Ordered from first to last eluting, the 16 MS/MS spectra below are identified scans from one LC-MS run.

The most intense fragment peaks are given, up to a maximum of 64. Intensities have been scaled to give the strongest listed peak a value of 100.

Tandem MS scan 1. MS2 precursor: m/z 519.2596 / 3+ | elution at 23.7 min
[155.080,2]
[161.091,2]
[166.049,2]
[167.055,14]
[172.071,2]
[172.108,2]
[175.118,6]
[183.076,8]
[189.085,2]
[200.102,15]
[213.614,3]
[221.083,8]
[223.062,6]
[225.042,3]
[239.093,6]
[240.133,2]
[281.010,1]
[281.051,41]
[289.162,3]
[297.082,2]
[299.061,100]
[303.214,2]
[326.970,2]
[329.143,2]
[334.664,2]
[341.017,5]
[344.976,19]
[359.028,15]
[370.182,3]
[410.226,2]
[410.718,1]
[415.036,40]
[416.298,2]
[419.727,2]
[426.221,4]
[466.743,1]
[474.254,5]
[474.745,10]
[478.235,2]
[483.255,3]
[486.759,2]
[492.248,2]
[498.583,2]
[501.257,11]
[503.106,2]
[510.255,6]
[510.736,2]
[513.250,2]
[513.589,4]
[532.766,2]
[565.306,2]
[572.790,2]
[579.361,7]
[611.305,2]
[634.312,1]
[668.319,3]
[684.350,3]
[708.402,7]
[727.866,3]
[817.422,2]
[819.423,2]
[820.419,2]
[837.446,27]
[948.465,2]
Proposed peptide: TSFRPVEAGGQHGGR - strong, 90%
Modified residues: none
What each peak is:
- y1+, 175.12
- y3+, 289.16
- y4+, 426.22
- y4++, 213.61
- y6+, 611.31
- y7+, 668.32
- y7++, 334.66
- y8++, 370.18
- y11++, 532.77
- y13++, 684.35
- y14++, 727.87
- b2+, 189.09
- b7+, 817.42
- b12++, 634.31
- a2+, 161.09
- precursor-NH3+++, 513.59

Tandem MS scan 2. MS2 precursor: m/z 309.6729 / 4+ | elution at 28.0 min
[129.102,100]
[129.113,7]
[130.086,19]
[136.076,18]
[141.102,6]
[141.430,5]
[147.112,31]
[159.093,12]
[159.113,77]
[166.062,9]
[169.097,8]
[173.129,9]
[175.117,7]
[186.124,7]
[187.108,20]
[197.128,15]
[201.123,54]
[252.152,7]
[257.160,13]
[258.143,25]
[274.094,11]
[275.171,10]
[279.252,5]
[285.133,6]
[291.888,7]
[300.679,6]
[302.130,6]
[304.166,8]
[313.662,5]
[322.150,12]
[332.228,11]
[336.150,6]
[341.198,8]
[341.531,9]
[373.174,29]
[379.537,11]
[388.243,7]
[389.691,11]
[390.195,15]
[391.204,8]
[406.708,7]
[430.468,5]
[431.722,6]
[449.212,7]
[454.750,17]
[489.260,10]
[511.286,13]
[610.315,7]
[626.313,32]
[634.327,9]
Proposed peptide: VDLKGPHVDQK - very strong, 99%
Modified residues: none
What each peak is:
- y1+, 147.11
- y2+, 275.17
- y3+, 390.20
- y4+, 489.26
- y5+, 626.31
- y5++, 313.66
- y8++, 454.75
- y9++, 511.29
- y9+++, 341.20
- y10+++, 379.54
- b5++, 257.16
- y1-H2O+, 129.10
- y1-NH3+, 130.09
- y2-NH3+, 258.14
- y3-NH3+, 373.17
- a2+, 187.11
- internal GPHV, 391.20
- internal PHVD, 449.21
- y9+++ 13C, 341.53

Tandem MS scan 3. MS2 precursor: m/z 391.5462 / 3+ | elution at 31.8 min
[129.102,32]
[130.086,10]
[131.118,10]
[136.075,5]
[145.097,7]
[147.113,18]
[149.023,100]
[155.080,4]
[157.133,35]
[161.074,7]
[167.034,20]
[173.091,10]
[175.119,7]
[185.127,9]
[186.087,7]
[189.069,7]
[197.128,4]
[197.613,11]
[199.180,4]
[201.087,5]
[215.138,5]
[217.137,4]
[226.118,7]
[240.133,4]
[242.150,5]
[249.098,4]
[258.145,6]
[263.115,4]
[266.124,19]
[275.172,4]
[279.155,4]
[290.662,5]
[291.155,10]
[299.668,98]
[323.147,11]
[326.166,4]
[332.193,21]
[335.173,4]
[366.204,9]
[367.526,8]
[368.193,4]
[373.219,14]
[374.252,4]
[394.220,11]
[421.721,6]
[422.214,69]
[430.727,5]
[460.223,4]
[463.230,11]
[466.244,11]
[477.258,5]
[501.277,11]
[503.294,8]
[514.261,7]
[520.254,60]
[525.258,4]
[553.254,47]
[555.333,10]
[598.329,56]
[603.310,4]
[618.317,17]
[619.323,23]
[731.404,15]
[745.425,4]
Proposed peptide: LQAELDEARK - very strong, 99%
Modified residues: none
What each peak is:
- y1+, 147.11
- y3+, 374.25
- y4+, 503.29
- y5+, 618.32
- y6+, 731.40
- y6++, 366.20
- y7++, 430.73
- y8++, 466.24
- b2+, 242.15
- y1-H2O+, 129.10
- y1-NH3+, 130.09
- y7-H2O++, 421.72
- y7-NH3++, 422.21

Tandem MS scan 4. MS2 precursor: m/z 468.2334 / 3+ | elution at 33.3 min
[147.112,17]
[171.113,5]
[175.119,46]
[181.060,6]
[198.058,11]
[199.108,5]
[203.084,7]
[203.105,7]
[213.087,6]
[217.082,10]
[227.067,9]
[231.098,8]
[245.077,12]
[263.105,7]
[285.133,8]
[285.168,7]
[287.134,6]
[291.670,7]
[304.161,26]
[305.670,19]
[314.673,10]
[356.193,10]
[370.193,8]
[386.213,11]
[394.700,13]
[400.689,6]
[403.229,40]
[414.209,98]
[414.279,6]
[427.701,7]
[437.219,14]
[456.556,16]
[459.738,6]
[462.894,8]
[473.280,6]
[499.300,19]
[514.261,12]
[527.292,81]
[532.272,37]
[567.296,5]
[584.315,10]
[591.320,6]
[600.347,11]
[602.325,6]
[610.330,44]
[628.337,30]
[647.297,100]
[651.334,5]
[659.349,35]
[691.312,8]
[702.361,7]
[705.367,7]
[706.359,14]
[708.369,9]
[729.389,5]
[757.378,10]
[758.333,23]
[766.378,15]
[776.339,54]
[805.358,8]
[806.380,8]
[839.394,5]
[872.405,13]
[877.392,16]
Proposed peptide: RAGELTEDQVER - very strong, 99%
Modified residues: none
What each peak is:
- y1+, 175.12
- y2+, 304.16
- y3+, 403.23
- b3+, 285.17
- b4+, 414.21
- b5+, 527.29
- b6+, 628.34
- b6++, 314.67
- b7+, 757.38
- b8+, 872.41
- y2-NH3+, 287.13
- y4-NH3+, 514.26
- y6-NH3+, 758.33
- b6-H2O+, 610.33
- b6-H2O++, 305.67
- b7-H2O++, 370.19
- b8-H2O++, 427.70
- a4+, 386.21
- a5+, 499.30
- a6+, 600.35
- a7+, 729.39
- internal TE-H2O, 213.09
- internal ED-CO, 217.08
- internal ED-H2O, 227.07
- internal TE, 231.10
- internal ED, 245.08
Likely co-fragmented peptide: MM[Oxidation]GEQVAR [z=2] - y4+ 473.28, y5+ 602.33, y6+ 659.35, y7+ 806.38

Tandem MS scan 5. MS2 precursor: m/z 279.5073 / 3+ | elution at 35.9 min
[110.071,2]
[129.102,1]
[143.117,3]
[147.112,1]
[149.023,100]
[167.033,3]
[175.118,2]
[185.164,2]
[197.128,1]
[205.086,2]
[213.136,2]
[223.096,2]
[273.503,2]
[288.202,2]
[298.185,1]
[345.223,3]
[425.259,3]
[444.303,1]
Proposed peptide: QLAVHLR - strong, 90%
Modified residues: none
What each peak is:
- y1+, 175.12
- y2+, 288.20
- y3+, 425.26
- y3++, 213.14
- y5++, 298.19
- precursor-H2O+++, 273.50
- imm(H), 110.07

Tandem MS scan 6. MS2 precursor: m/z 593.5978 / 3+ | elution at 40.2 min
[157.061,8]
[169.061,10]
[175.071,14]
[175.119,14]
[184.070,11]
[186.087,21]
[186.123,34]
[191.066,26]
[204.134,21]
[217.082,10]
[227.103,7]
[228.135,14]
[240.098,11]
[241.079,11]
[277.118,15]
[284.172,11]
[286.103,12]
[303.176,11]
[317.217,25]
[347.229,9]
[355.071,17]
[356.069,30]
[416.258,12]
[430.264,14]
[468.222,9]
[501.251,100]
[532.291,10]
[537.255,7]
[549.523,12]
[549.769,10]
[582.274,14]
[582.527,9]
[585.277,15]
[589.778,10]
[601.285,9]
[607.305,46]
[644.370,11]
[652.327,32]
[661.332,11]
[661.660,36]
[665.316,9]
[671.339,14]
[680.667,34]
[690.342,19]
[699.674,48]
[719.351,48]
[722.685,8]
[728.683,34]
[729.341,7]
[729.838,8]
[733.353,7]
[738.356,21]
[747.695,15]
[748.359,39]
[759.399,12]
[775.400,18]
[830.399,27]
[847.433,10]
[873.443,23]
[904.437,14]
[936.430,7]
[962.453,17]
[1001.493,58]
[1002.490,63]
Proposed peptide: SSEEQQQDVSEFTHK - very strong, 99%
Modified residues: none
What each peak is:
- y2+, 284.17
- y4+, 532.29
- y5+, 661.33
- y6+, 748.36
- y7+, 847.43
- y8+, 962.45
- y12++, 738.36
- b2+, 175.07
- y7-NH3+, 830.40
- y9-NH3++, 537.26
- y10-NH3++, 601.29
- y11-NH3++, 665.32
- y12-H2O++, 729.34
- y12-NH3++, 729.84
- b2-H2O+, 157.06
- b3-H2O+, 286.10

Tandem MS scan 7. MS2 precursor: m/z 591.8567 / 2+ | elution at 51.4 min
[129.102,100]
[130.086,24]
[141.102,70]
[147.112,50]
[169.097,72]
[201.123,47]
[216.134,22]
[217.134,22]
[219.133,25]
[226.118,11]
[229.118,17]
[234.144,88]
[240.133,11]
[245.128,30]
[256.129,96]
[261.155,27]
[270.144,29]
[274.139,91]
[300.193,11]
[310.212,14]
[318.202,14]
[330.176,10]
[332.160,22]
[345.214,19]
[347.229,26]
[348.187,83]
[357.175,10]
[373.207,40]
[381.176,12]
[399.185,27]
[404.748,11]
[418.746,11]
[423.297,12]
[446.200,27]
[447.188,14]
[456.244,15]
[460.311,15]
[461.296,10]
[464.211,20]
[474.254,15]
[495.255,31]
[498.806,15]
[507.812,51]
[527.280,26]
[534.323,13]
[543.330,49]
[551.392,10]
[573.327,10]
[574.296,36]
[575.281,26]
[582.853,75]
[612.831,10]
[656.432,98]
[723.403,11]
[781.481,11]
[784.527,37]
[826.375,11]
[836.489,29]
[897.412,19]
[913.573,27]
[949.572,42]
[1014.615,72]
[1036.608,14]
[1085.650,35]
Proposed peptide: KAHAALMLLSK - strong, 90%
Modified residues: none
What each peak is:
- y1+, 147.11
- y2+, 234.14
- y3+, 347.23
- y4+, 460.31
- b7+, 723.40
- b8+, 836.49
- b8++, 418.75
- b9+, 949.57
- b10+, 1036.61
- y1-H2O+, 129.10
- y1-NH3+, 130.09
- y2-H2O+, 216.13
- precursor-H2O++, 582.85

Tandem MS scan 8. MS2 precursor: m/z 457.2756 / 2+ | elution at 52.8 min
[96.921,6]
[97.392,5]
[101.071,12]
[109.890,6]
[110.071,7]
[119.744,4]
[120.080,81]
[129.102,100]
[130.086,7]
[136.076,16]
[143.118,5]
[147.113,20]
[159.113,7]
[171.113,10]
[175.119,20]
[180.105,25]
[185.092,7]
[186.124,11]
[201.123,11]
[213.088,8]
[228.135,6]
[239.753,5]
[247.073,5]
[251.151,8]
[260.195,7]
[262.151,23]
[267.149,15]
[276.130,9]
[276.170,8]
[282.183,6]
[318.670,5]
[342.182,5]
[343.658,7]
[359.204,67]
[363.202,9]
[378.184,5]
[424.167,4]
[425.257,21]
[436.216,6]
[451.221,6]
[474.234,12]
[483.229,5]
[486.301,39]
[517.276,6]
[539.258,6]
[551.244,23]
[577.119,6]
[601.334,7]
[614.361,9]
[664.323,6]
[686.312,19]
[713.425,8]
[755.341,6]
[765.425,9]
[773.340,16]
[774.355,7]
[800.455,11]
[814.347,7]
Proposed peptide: LSVQPLTR - strong, 90%
Modified residues: none
What each peak is:
- y1+, 175.12
- y2+, 276.17
- y4+, 486.30
- y5+, 614.36
- y6+, 713.43
- y7+, 800.46
- b2+, 201.12
- b3-H2O+, 282.18
- imm(Q), 101.07
Likely co-fragmented peptide: SGKYDLDFKSPDDPSR [z=4] - y2+ 262.15, y3+ 359.20, b4+ 436.22, b5+ 551.24, b6+ 664.32, y6+ 686.31, y7+ 773.34

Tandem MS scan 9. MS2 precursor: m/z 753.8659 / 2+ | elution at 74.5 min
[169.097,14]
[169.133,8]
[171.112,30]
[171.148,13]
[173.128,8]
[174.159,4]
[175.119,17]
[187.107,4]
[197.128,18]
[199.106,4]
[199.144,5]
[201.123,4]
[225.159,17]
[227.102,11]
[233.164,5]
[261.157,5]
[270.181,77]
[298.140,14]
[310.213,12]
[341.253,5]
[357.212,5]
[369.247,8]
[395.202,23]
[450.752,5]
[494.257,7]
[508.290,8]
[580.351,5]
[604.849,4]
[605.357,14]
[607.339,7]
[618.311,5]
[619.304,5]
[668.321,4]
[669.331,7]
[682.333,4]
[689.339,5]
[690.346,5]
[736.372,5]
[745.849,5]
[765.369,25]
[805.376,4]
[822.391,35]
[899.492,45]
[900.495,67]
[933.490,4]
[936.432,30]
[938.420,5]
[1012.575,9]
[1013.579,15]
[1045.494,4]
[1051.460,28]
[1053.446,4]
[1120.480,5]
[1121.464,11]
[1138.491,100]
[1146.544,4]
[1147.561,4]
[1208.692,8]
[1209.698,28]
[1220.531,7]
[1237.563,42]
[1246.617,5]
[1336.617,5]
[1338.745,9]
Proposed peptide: GLVVSDNGPC[Carbamidomethyl]LGYR - very strong, 99%
Modified residues: carbamidomethylation on C10
What each peak is:
- y1+, 175.12
- y3+, 395.20
- y4+, 508.29
- y5+, 668.32
- y6+, 765.37
- y7+, 822.39
- y8+, 936.43
- y9+, 1051.46
- y10+, 1138.49
- y11+, 1237.56
- y12+, 1336.62
- b2+, 171.11
- b3+, 270.18
- b4+, 369.25
- y10-H2O+, 1120.48
- y10-NH3+, 1121.46
- y11-NH3+, 1220.53
- a4+, 341.25
- internal VS-H2O, 169.10
- internal VV-CO, 171.15
- internal VS, 187.11
- internal VV, 199.14

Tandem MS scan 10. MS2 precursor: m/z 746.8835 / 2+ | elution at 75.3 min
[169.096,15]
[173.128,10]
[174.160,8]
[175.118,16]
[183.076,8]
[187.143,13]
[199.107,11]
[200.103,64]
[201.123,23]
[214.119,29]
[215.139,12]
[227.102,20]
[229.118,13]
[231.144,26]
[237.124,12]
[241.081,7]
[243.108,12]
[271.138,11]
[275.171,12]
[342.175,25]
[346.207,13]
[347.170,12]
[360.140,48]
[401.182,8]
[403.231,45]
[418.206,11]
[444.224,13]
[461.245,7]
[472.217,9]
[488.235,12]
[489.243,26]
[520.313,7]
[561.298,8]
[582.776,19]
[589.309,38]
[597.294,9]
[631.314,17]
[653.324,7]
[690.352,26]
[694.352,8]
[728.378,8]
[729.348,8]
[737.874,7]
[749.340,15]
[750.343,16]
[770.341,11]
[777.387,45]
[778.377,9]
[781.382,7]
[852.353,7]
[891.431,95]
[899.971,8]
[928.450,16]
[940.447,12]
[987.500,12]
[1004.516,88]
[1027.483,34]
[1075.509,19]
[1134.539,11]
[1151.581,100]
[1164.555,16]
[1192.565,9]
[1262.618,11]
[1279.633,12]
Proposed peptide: AAAQFLNSTWGAQK - strong, 90%
Modified residues: none
What each peak is:
- y2+, 275.17
- y3+, 346.21
- y4+, 403.23
- y5+, 589.31
- y6+, 690.35
- y7+, 777.39
- y8+, 891.43
- y9+, 1004.52
- y10+, 1151.58
- y11+, 1279.63
- b3+, 214.12
- b4+, 342.18
- b5+, 489.24
- y9-NH3+, 987.50
- y10-NH3+, 1134.54
- y11-NH3+, 1262.62
- y11-H2O++, 631.31
- b5-NH3+, 472.22
- precursor-H2O++, 737.87
- internal AQ, 200.10
- internal AAQ, 271.14
- internal AQF, 347.17
- internal AAQF, 418.21

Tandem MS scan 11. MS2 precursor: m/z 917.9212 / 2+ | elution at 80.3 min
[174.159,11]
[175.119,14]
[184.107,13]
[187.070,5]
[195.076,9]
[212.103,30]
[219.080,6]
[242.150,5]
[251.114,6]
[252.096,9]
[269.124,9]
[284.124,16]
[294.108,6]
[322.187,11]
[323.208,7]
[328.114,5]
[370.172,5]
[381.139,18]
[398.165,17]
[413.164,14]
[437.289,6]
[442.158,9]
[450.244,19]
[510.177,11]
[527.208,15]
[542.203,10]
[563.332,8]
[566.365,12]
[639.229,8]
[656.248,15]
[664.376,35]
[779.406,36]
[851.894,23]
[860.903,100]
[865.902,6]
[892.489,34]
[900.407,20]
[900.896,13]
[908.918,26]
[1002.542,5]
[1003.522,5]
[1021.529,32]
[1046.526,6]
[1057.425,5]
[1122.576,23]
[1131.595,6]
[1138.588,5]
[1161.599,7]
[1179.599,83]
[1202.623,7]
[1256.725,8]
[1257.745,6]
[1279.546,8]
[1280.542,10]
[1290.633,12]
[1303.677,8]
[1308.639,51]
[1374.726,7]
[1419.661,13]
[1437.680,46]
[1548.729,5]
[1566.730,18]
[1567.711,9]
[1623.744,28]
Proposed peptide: NPGEEEGTEIDTLQFR - very strong, 99%
Modified residues: none
What each peak is:
- y1+, 175.12
- y2+, 322.19
- y3+, 450.24
- y4+, 563.33
- y5+, 664.38
- y6+, 779.41
- y7+, 892.49
- y8+, 1021.53
- y9+, 1122.58
- y10+, 1179.60
- y11+, 1308.64
- y12+, 1437.68
- y13+, 1566.73
- y14+, 1623.74
- y15++, 860.90
- b2+, 212.10
- b3+, 269.12
- b4+, 398.17
- b5+, 527.21
- b6+, 656.25
- y8-H2O+, 1003.52
- y11-H2O+, 1290.63
- y12-H2O+, 1419.66
- y15-H2O++, 851.89
- b2-NH3+, 195.08
- b3-H2O+, 251.11
- b3-NH3+, 252.10
- b4-NH3+, 381.14
- b5-NH3+, 510.18
- b6-NH3+, 639.23
- a2+, 184.11
- a4+, 370.17
- precursor-H2O++, 908.92
- internal GE, 187.07
- internal LQ, 242.15
- internal PGE, 284.12
- internal PGEE, 413.16

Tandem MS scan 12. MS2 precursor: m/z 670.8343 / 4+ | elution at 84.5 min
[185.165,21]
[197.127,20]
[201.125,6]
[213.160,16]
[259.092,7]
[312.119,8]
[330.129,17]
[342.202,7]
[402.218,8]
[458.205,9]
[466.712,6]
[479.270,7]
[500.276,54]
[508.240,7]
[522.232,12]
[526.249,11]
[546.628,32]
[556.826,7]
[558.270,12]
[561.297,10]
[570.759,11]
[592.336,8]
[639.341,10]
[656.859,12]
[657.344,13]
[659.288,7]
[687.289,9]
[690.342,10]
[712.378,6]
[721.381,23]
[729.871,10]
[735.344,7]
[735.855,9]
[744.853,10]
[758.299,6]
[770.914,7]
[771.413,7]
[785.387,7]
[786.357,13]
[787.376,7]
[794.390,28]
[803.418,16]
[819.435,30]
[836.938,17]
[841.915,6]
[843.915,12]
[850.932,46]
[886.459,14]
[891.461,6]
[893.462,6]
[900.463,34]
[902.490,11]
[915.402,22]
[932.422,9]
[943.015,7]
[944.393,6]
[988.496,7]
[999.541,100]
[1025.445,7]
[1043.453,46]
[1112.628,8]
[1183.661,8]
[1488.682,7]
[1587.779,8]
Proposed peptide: VWAHYEEQPVEEALPVLEEKER - very strong, 99%
Modified residues: none
What each peak is:
- y4+, 561.30
- y5+, 690.34
- y6+, 803.42
- y6++, 402.22
- y7+, 902.49
- y8+, 999.54
- y8++, 500.28
- y9+, 1112.63
- y9++, 556.83
- y10+, 1183.66
- y10++, 592.34
- y11++, 656.86
- y12++, 721.38
- y13++, 770.91
- y14++, 819.44
- y14+++, 546.63
- b6+, 786.36
- b7+, 915.40
- b7++, 458.21
- b8+, 1043.45
- b8++, 522.23
- b9++, 570.76
- y12-H2O++, 712.38
- b8-H2O+, 1025.45
- internal VL-CO, 185.17
- internal PV, 197.13
- internal VL, 213.16
- internal EE, 259.09
- internal EEA-H2O, 312.12
- internal EEA, 330.13
- internal VLE, 342.20
- internal PVEEA, 526.25
- y13++ 13C, 771.41

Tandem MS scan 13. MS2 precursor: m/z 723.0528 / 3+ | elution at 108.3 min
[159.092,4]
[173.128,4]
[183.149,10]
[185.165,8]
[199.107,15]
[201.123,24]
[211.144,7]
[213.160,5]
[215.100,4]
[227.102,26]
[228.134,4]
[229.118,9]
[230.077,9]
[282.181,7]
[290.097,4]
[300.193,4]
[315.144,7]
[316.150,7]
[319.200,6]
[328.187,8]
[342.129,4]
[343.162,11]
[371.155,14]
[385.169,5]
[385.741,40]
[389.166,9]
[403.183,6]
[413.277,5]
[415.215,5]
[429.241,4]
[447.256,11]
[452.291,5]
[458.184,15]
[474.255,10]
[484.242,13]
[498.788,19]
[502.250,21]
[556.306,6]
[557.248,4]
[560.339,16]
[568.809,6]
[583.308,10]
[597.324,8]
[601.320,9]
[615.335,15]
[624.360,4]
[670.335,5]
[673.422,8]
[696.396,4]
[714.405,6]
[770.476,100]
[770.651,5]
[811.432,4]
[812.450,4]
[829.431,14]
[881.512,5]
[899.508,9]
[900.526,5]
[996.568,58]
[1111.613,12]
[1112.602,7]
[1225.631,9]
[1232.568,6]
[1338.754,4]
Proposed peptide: ISDSVLVDINDPEPLIQTAK - very strong, 99%
Modified residues: none
What each peak is:
- y3+, 319.20
- y4+, 447.26
- y5+, 560.34
- y6+, 673.42
- y7+, 770.48
- y7++, 385.74
- y8+, 899.51
- y9+, 996.57
- y9++, 498.79
- y10+, 1111.61
- y10++, 556.31
- y11+, 1225.63
- b2+, 201.12
- b3+, 316.15
- b4+, 403.18
- b5+, 502.25
- b6+, 615.34
- b7+, 714.41
- b8+, 829.43
- y4-H2O+, 429.24
- y8-H2O+, 881.51
- b4-H2O+, 385.17
- b5-H2O+, 484.24
- b6-H2O+, 597.32
- b7-H2O+, 696.40
- a2+, 173.13
- a5+, 474.26
- internal PL-CO, 183.15
- internal VL-CO, 185.17
- internal PE-CO, 199.11
- internal PL, 211.14
- internal VL, 213.16
- internal VD, 215.10
- internal PE, 227.10
- internal IN, 228.13
- internal DI, 229.12
- internal ND, 230.08
- internal SVL-H2O, 282.18
- internal SDS, 290.10
- internal SVL, 300.19
- internal LVD, 328.19
- internal DPE, 342.13
- internal DIN, 343.16
- internal SDSV, 389.17
- internal DSVL, 415.22
- internal DIND, 458.18

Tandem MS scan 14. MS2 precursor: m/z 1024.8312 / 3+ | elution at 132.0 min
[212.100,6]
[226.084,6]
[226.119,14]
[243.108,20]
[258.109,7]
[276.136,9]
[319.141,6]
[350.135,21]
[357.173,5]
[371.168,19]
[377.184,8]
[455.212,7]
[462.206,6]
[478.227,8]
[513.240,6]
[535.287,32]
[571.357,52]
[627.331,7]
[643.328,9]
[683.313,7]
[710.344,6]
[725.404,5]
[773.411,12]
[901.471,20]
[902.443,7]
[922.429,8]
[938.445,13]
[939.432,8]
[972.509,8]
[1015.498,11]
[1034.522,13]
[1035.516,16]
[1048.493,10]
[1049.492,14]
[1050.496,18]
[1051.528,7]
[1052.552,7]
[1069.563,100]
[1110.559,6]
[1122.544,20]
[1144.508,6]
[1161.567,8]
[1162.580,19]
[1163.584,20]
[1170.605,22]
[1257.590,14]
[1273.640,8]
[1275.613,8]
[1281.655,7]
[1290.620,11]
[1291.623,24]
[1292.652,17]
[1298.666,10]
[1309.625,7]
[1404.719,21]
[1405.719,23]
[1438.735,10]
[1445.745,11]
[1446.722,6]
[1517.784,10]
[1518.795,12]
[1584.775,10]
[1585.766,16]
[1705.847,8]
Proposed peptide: NGAQPLEDLDGFQELFQTPAGASDPVTVR - strong, 90%
Modified residues: none
What each peak is:
- y5+, 571.36
- y7+, 773.41
- y9+, 901.47
- y10+, 972.51
- y11+, 1069.56
- y11++, 535.29
- y12+, 1170.61
- y13+, 1298.67
- y14+, 1445.75
- b3+, 243.11
- b4+, 371.17
- b7+, 710.34
- b9+, 938.45
- b12+, 1257.59
- y11-NH3+, 1052.55
- y13-NH3+, 1281.66
- b3-NH3+, 226.08
- internal QP, 226.12
- internal QE, 258.11
- internal FQ, 276.14
- internal FQT, 377.18
- internal PLED, 455.21

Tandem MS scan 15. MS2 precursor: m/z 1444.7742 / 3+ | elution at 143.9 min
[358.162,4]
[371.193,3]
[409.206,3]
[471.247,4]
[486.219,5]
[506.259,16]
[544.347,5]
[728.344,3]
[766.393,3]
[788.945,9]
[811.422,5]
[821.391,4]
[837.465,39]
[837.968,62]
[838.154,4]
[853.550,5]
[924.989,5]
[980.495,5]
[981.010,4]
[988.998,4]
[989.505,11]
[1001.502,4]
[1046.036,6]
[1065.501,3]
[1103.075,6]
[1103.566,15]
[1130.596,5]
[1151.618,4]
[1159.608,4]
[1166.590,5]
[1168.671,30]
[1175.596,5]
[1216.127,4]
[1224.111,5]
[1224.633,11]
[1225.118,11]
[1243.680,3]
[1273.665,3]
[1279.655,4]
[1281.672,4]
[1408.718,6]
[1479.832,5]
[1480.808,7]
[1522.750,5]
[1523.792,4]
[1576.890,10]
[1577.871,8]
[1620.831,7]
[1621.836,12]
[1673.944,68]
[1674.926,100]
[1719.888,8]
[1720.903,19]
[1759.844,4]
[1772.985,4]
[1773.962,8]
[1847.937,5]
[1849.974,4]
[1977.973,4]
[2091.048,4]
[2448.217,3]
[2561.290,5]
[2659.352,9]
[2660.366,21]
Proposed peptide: VFLSPDLEHQLQNVVQELDLEIVPPPVDPSMPVILNIGK - strong, 90%
Modified residues: none
What each peak is:
- y5+, 544.35
- y8+, 853.55
- y11+, 1168.67
- y14+, 1479.83
- y15+, 1576.89
- y15++, 788.95
- y16+, 1673.94
- y16++, 837.47
- y17+, 1772.99
- b10+, 1166.59
- b11+, 1279.66
- b14+, 1620.83
- b15+, 1719.89
- b16+, 1847.94
- b17++, 989.00
- b19++, 1103.08
- b20++, 1159.61
- b21++, 1224.11
- b23+, 2659.35
- b17-NH3++, 980.50
- internal DLE, 358.16
- internal QEL, 371.19
- internal PPVD, 409.21
- internal ELDL, 471.25
- internal QELD, 486.22
- internal PPPVD, 506.26
- y16++ 13C, 837.97
- b14+ 13C, 1621.84
- b23+ 13C, 2660.37

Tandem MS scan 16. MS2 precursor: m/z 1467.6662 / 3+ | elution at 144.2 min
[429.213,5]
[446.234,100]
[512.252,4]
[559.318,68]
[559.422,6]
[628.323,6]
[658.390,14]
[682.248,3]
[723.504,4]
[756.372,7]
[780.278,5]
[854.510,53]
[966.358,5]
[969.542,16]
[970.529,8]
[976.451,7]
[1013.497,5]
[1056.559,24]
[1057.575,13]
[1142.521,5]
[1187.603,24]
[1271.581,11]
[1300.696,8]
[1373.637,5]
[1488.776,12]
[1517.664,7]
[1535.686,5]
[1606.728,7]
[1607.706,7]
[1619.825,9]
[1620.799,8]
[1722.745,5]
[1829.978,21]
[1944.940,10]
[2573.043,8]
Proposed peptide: SLADLQQQEEETYADAC[Carbamidomethyl]DEFLDPIMSTLMSDPVVLPSSR - strong, 90%
Modified residues: carbamidomethylation on C17
What each peak is:
- y4+, 446.23
- y5+, 559.32
- y6+, 658.39
- y8+, 854.51
- y9+, 969.54
- y10+, 1056.56
- y11+, 1187.60
- y12+, 1300.70
- y14+, 1488.78
- y15+, 1619.83
- y17+, 1829.98
- y18+, 1944.94
- b6+, 628.32
- b9+, 1013.50
- b10+, 1142.52
- b11+, 1271.58
- b13+, 1535.69
- b14+, 1606.73
- y4-NH3+, 429.21
- b13-H2O+, 1517.66

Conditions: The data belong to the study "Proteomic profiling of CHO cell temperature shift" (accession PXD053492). The sample originates from Cricetulus griseus. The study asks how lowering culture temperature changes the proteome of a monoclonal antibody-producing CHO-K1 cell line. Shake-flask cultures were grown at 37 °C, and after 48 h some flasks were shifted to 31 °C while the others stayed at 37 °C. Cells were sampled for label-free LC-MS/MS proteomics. Conditions of this sample: strain: CHO-K1 (monoclonal antibody producing); material: cells; medium: SFM-II; treatment: temperature shift to 31 °C. The peptides result from digestion with trypsin. Instrument used: Orbitrap Eclipse. Fragmentation used: HCD.